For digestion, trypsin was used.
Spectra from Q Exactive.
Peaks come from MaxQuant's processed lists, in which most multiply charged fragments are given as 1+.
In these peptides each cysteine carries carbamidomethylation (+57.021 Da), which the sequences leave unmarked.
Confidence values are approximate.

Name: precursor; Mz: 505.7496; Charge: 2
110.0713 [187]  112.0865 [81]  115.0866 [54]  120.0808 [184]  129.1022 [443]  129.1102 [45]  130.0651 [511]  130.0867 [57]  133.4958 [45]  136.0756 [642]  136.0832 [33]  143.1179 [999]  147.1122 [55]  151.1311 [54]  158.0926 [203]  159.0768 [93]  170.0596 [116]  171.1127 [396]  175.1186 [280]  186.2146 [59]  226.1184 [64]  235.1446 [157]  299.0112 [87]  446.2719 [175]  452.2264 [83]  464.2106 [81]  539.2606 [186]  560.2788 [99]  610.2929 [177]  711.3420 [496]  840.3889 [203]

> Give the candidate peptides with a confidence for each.
GLETASNYR
Estimated confidence: firm
Next best: n/a

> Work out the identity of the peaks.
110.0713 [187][unassigned]  112.0865 [81][imm R-NH3]  115.0866 [54][unassigned]  120.0808 [184][unassigned]  129.1022 [443][unassigned]  129.1102 [45][unassigned]  130.0651 [511][unassigned]  130.0867 [57][unassigned]  133.4958 [45][unassigned]  136.0756 [642][imm Y]  136.0832 [33][unassigned]  143.1179 [999][a2]  147.1122 [55][unassigned]  151.1311 [54][unassigned]  158.0926 [203][y1-NH3]  159.0768 [93][internal-AS]  170.0596 [116][unassigned]  171.1127 [396][b2]  175.1186 [280][y1]  186.2146 [59][unassigned]  226.1184 [64][unassigned]  235.1446 [157][unassigned]  299.0112 [87][unassigned]  446.2719 [175][unassigned]  452.2264 [83][y3]  464.2106 [81][unassigned]  539.2606 [186][y4]  560.2788 [99][unassigned]  610.2929 [177][y5]  711.3420 [496][y6]  840.3889 [203][y7]

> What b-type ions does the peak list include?
b2.

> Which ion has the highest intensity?
m/z 143.1179 is due to a2, that is, the first 2 residues (GL), charge 1+, minus CO.

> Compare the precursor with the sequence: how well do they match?
m/z calculated: 505.7487. Resulting error: +1.8 ppm.